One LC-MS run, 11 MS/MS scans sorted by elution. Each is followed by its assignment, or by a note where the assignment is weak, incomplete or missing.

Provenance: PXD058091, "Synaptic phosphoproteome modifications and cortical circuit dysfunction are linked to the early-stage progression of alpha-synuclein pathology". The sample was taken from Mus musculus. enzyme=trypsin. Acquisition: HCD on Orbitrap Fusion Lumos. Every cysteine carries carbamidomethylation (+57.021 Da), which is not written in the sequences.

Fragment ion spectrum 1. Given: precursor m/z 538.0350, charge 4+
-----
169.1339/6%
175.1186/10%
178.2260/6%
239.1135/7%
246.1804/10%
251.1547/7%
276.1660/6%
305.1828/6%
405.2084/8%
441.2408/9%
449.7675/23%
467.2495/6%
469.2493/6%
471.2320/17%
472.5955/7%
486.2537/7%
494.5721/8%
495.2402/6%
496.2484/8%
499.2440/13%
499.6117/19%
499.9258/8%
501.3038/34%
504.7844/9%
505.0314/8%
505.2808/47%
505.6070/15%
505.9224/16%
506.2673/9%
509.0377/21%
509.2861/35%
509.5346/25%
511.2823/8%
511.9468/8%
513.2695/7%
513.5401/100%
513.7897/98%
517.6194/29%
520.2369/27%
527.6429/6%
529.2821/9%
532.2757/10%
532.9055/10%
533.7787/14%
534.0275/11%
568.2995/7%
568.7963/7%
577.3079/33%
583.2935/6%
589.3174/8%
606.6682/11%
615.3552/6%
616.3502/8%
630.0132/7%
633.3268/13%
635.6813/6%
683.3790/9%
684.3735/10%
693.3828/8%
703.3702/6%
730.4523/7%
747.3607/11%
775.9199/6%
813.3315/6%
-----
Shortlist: {"QRADSRES(ph)LKPATKPVASK": "50%", "QRADS(ph)RESLKPATKPVASK": "40%"}
Same sequence; the site is what is uncertain.
Fragment annotation, assuming the first: 251.1547 y5 2+, 305.1828 y3, 449.7675 y9 2+, 471.2320 b4, 501.3038 y5, 513.2695 b9-H3PO4 2+, 513.5401 p-H3PO4 4+, 513.7897 p-H3PO4 4+ M+1, 533.7787 p-NH3 4+, 534.0275 p-NH3 4+ M+1, 577.3079 b10-H3PO4 2+, 730.4523 y7, 775.9199 b14-H3PO4 2+

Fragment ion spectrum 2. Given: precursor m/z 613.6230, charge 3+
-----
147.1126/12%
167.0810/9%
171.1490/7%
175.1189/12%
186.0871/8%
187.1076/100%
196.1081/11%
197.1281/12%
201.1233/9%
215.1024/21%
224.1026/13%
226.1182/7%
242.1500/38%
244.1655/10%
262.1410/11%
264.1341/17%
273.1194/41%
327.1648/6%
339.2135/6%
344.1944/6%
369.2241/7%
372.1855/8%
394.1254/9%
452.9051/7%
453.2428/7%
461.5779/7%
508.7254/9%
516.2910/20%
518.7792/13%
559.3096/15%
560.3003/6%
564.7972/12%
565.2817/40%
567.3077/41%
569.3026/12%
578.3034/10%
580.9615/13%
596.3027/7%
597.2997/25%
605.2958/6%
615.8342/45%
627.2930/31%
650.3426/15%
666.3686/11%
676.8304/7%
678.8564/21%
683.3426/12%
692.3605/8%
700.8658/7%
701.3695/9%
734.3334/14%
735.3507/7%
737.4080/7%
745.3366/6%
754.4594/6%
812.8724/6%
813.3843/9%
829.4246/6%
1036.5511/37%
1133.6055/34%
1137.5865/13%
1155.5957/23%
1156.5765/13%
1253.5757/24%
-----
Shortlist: {"DVSGQVPSAGKSS(ph)PTVDK": "70%", "DVSGQVPSAGKS(ph)SPTVDK": "15%", "DVSGQVPS(ph)AGKSSPTVDK": "5%"}
Same sequence; the site is what is uncertain.
Fragment annotation, assuming the first: 147.1126 y1, 187.1076 a2, 215.1024 b2, 262.1410 y2, 273.1194 int(SGQ), 344.1944 int(SAGK), 372.1855 int(VSGQ), 559.3096 y5, 578.3034 y12-H3PO4 2+, 580.9615 p-H3PO4 3+, 627.2930 y12 2+, 676.8304 y13 2+, 683.3426 b7, 812.8724 y16 2+, 1155.5957 y12-H3PO4, 1253.5757 y12

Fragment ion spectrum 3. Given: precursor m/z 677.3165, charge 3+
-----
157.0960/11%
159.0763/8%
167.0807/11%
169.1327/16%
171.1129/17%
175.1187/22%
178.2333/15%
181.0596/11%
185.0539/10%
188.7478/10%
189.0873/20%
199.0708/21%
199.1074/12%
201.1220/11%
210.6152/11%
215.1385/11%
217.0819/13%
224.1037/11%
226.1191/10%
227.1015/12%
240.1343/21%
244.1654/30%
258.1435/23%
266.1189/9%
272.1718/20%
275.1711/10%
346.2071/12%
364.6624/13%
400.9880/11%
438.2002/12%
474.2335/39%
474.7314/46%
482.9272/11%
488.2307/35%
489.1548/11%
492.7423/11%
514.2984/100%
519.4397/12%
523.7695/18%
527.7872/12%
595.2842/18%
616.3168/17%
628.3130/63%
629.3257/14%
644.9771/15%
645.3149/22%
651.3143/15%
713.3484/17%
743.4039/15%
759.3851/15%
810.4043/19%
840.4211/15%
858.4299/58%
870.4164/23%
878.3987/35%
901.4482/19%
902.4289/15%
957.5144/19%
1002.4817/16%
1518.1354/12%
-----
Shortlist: {"TPGPPSSQGS(ph)PVDTQPAAQK": "50%", "TPGPPSS(ph)QGSPVDTQPAAQK": "15%", "TPGPPS(ph)SQGSPVDTQPAAQK": "15%", "T(ph)PGPPSSQGSPVDTQPAAQK": "5%"}
Same sequence; the site is what is uncertain.
Fragment annotation, assuming the first: 171.1129 a2, 199.1074 b2, 240.1343 int(PAA), 258.1435 y2-NH3, 275.1711 y2, 346.2071 y3, 514.2984 y5, 743.4039 y7, 840.4211 y8-H2O, 858.4299 y8, 878.3987 b10-H3PO4

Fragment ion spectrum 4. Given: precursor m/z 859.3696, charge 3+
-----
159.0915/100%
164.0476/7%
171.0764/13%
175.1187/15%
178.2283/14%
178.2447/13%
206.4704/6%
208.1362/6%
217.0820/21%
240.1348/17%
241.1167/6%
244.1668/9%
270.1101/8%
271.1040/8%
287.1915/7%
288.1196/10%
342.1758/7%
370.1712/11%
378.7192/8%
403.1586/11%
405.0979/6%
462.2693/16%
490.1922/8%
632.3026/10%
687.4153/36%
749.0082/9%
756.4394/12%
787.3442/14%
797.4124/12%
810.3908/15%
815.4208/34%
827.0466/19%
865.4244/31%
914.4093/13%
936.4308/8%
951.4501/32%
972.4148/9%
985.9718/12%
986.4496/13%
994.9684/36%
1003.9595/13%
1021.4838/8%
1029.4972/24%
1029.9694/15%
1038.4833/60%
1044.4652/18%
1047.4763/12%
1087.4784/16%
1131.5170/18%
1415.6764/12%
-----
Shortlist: {"TDWSSGDASRPSSDSADS(ph)PKSSLR": "90%"}
Fragment annotation: 159.0915 imm(W), 175.1187 y1, 217.0820 b2, 378.7192 y7-H3PO4 2+, 403.1586 b3, 462.2693 y4, 490.1922 b4, 687.4153 y6, 756.4394 y7-H3PO4, 787.3442 y22 3+, 865.4244 y17-H3PO4 2+, 914.4093 y17 2+, 951.4501 y19-H3PO4 2+, 994.9684 y20-H3PO4 2+, 1038.4833 y21-H3PO4 2+, 1087.4784 y21 2+, 1131.5170 y22-H3PO4 2+, 1415.6764 y14-H3PO4

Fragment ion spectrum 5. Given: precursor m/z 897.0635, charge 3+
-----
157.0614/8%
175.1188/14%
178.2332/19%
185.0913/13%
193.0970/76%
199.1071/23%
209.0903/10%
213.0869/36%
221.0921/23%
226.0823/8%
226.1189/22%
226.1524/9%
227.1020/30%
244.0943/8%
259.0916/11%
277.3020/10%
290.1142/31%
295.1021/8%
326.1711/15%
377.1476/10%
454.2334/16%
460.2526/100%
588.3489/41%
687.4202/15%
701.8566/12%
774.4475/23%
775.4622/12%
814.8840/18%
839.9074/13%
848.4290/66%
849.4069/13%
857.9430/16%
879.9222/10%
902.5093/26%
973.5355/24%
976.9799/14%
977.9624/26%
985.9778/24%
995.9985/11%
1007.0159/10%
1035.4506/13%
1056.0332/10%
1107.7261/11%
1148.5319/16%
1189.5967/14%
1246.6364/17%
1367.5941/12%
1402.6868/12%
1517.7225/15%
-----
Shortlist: {"GYSSPEPDIQDSS(ph)GSEAQSVKPSTR": "70%", "GYSSPEPDIQDS(ph)SGSEAQSVKPSTR": "25%"}
Same sequence; the site is what is uncertain.
Fragment annotation, assuming the first: 175.1188 y1, 185.0913 int(SP), 193.0970 a2, 199.1071 int(PE-CO), 209.0903 int(PE-H2O), 213.0869 int(PD), 221.0921 b2, 227.1020 int(PE), 244.0943 int(QD), 290.1142 b3-H2O, 326.1711 int(PDI), 377.1476 b4-H2O, 454.2334 int(PDIQ), 460.2526 y4, 588.3489 y5, 687.4202 y6, 701.8566 y14-H3PO4 2+, 774.4475 y7, 879.9222 y17-H3PO4 2+, 902.5093 y8, 973.5355 y9, 985.9778 y19-H3PO4 2+, 1189.5967 y11, 1246.6364 y12, 1402.6868 y14-H3PO4, 1517.7225 y15-H3PO4

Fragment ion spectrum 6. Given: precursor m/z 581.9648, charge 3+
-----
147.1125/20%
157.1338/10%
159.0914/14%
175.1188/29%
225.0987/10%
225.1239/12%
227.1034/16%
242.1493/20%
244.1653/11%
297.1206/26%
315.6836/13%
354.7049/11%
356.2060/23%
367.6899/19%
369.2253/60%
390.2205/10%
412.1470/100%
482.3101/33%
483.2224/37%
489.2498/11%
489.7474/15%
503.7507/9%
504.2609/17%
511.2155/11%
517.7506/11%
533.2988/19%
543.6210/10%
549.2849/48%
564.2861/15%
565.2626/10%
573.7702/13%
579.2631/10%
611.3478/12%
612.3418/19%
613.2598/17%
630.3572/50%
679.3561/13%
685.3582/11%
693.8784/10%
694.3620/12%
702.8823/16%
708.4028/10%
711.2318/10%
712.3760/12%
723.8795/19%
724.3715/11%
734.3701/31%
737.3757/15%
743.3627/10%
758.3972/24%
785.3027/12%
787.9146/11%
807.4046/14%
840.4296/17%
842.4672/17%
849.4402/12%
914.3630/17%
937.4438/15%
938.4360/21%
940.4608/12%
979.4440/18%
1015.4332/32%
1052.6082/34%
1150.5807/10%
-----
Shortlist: {"LQQSHPLSAS(ph)QIQVK": "50%", "LQQSHPLS(ph)ASQIQVK": "40%"}
Same sequence; the site is what is uncertain.
Fragment annotation, assuming the first: 147.1125 y1, 225.1239 b2-NH3, 242.1493 b2, 244.1653 y4 2+, 565.2626 b10 2+, 702.8823 y13-H3PO4 2+, 743.3627 y13-NH3 2+, 842.4672 y8-H3PO4, 940.4608 y8, 1052.6082 y10-H3PO4, 1150.5807 y10

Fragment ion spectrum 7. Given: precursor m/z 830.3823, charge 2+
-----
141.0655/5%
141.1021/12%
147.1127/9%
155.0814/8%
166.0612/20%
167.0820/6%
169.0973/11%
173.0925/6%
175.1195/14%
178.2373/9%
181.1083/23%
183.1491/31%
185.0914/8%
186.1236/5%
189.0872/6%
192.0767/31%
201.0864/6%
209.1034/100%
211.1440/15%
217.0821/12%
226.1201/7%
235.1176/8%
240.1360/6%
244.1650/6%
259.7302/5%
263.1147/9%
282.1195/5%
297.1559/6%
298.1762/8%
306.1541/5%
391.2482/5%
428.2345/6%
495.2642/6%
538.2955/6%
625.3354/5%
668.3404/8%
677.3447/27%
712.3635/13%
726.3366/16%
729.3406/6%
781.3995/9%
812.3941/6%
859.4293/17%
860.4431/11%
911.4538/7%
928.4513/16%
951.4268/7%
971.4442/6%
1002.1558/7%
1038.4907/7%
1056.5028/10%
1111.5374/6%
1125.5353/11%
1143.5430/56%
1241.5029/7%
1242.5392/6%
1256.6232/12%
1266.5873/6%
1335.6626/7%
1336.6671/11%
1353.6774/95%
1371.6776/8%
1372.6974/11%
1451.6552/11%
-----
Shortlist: {"AHPLSQS(ph)FSSYSIR": "98%"}
Fragment annotation: 175.1195 y1, 181.1083 a2, 183.1491 int(PL-CO), 209.1034 b2, 211.1440 int(PL), 235.1176 int(HP), 298.1762 int(PLS), 306.1541 b3, 538.2955 y4, 625.3354 y5, 677.3447 y12-H3PO4 2+, 712.3635 y6, 726.3366 y12 2+, 781.3995 p-H3PO4 2+, 859.4293 y7, 928.4513 y8-H3PO4, 1056.5028 y9-H3PO4, 1143.5430 y10-H3PO4, 1241.5029 y10, 1256.6232 y11-H3PO4, 1353.6774 y12-H3PO4, 1451.6552 y12

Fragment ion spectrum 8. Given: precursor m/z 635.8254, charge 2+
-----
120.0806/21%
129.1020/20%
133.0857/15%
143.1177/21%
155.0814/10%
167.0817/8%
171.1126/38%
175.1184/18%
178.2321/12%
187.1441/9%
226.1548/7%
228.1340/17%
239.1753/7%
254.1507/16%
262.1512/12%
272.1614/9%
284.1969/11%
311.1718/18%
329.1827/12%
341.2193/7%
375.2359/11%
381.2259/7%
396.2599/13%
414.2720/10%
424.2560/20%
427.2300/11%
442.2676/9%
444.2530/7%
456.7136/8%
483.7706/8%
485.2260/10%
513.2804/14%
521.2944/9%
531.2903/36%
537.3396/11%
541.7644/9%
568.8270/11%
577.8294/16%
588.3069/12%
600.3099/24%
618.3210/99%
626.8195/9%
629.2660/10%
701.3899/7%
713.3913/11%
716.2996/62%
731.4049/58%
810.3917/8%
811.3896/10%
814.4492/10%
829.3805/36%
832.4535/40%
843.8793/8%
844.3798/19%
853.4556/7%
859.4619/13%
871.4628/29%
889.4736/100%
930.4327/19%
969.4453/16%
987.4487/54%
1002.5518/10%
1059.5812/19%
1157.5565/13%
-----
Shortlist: {"LGLGTLSSS(ph)LSR": "85%", "LGLGTLSS(ph)SLSR": "10%"}
Same sequence; the site is what is uncertain.
Fragment annotation, assuming the first: 143.1177 a2, 171.1126 b2, 175.1184 y1, 228.1340 int(GLG), 254.1507 int(LGT-H2O), 262.1512 y2, 272.1614 int(LGT), 284.1969 b3, 329.1827 int(GLGT), 341.2193 b4, 375.2359 y3, 414.2720 a5, 424.2560 b5-H2O, 442.2676 b5, 444.2530 y4-H3PO4, 456.7136 y8-H2O 2+, 485.2260 y9-H2O 2+, 531.2903 y5-H3PO4, 537.3396 b6-H2O, 541.7644 y10-H2O 2+, 618.3210 y6-H3PO4, 626.8195 p-H2O 2+, 629.2660 y5, 716.2996 y6, 731.4049 y7-H3PO4, 829.3805 y7, 832.4535 y8-H3PO4, 889.4736 y9-H3PO4, 930.4327 y8, 969.4453 y9-H2O, 987.4487 y9, 1002.5518 y10-H3PO4, 1059.5812 y11-H3PO4, 1157.5565 y11

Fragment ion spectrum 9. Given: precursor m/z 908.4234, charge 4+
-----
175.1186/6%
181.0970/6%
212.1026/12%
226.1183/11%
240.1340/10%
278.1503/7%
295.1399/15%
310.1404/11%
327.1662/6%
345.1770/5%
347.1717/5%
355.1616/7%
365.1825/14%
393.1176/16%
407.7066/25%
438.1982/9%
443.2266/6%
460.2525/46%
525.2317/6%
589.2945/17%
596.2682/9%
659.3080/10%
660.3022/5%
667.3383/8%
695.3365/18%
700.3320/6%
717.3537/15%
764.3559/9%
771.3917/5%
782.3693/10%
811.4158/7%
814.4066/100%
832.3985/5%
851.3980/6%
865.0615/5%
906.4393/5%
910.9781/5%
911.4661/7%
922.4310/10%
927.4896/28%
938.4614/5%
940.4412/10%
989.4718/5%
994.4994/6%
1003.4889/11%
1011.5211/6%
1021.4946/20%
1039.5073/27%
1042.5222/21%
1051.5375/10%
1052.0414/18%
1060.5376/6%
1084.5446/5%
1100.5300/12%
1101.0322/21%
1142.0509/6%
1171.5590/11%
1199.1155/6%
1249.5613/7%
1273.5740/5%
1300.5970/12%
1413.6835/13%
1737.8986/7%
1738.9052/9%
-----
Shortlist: {"EKSPPDQSAVPNT(ph)PPST(ph)PVKLEEDLPQEPTSR": "90%", "EKSPPDQSAVPNT(ph)PPS(ph)TPVKLEEDLPQEPTSR": "10%"}
Same sequence; the site is what is uncertain.
Fragment annotation, assuming the first: 175.1186 y1, 212.1026 int(PN), 226.1183 int(PQ), 240.1340 b2-H2O, 310.1404 int(PPD), 327.1662 b3-H2O, 345.1770 b3, 355.1616 int(PQE), 393.1176 int(PNT(ph)), 407.7066 y7 2+, 438.1982 int(PPDQ), 443.2266 y4-NH3, 460.2525 y4, 525.2317 int(PPDQS), 589.2945 y5, 596.2682 int(PPDQSA), 700.3320 y6-NH3, 717.3537 y6, 764.3559 b7-H2O, 771.3917 y13 2+, 782.3693 b7, 814.4066 y7, 851.3980 b8-H2O, 910.9781 y16-H3PO4 2+, 922.4310 b9-H2O, 927.4896 y8, 940.4412 b9, 1021.4946 b10-H2O, 1039.5073 b10, 1042.5222 y9, 1051.5375 y19-H3PO4 2+, 1052.0414 y19-H3PO4 2+ M+1, 1100.5300 y19 2+, 1101.0322 y19 2+ M+1, 1142.0509 y20-H3PO4 2+, 1171.5590 y10, 1300.5970 y11, 1413.6835 y12, 1737.8986 y15, 1738.9052 y15 M+1

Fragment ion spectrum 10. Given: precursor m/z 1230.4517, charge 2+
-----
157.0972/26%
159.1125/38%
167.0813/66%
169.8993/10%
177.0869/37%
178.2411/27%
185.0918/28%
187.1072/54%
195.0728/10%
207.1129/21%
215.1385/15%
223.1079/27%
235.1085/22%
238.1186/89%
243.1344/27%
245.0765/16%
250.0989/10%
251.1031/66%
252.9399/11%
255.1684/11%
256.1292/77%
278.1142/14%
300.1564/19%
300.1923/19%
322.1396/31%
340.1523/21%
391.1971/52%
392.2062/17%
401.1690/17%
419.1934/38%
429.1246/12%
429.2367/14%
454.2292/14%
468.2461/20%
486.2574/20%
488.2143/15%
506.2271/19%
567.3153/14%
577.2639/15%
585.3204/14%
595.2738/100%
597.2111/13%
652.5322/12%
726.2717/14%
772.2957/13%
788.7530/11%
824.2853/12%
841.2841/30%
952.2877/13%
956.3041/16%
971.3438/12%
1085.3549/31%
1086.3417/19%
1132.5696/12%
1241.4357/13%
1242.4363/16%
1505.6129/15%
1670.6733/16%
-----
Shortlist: {"SVIEGVDEDS(ph)DLS(ph)DDEPSAYSA": "90%"}
Fragment annotation: 159.1125 a2, 177.0869 y2, 187.1072 b2, 238.1186 int(PSA-H2O), 256.1292 int(PSA), 300.1564 int(IEG), 300.1923 b3, 322.1396 y3-H2O, 340.1523 y3, 401.1690 int(EGVD), 419.1934 int(PSAY), 429.2367 b4, 468.2461 b5-H2O, 486.2574 b5, 506.2271 int(PSAYS), 567.3153 b6-H2O, 577.2639 y6-H2O, 585.3204 b6, 595.2738 y6

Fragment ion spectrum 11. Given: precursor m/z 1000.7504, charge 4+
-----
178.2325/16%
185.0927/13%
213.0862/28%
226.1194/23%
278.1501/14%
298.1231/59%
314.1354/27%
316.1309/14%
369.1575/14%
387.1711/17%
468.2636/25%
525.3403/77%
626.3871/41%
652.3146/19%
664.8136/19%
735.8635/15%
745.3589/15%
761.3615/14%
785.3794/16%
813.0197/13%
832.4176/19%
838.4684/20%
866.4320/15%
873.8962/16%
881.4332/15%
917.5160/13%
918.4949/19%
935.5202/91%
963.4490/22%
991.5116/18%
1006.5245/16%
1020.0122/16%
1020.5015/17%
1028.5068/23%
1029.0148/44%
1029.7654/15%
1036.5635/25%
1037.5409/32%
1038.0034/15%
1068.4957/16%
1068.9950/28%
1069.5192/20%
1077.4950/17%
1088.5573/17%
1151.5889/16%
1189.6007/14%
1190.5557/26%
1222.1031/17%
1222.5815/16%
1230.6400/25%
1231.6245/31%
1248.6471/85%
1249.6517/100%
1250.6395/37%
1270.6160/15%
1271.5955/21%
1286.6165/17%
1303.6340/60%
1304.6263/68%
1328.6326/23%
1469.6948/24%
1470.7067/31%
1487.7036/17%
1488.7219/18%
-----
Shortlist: {"IPQEPRPSPEGDPS(ph)PPPPPTPMSALVPDTPPDTPPALK": "40%", "IPQEPRPSPEGDPSPPPPPT(ph)PMSALVPDTPPDTPPALK": "40%", "IPQEPRPSPEGDPSPPPPPTPMS(ph)ALVPDTPPDTPPALK": "5%"}
Same sequence; the site is what is uncertain.
Fragment annotation, assuming the first: 185.0927 int(PS), 213.0862 int(DP), 226.1194 int(PQ), 298.1231 int(PMS-H2O), 314.1354 int(SPE), 316.1309 int(PMS), 387.1711 int(PMSA), 468.2636 y9 2+, 525.3403 y5, 626.3871 y6, 652.3146 b12 2+, 838.4684 y8, 917.5160 y9-H2O, 918.4949 y9-NH3, 935.5202 y9, 1028.5068 b20-H3PO4 2+, 1029.0148 b20-H3PO4 2+ M+1, 1036.5635 y10, 1068.4957 b20-H2O 2+, 1068.9950 b20-NH3 2+, 1077.4950 b20 2+, 1151.5889 y11, 1230.6400 y12-H2O, 1231.6245 y12-NH3, 1248.6471 y12, 1249.6517 y12 M+1, 1303.6340 b12, 1304.6263 b12 M+1, 1469.6948 b14-H3PO4, 1470.7067 b14-H3PO4 M+1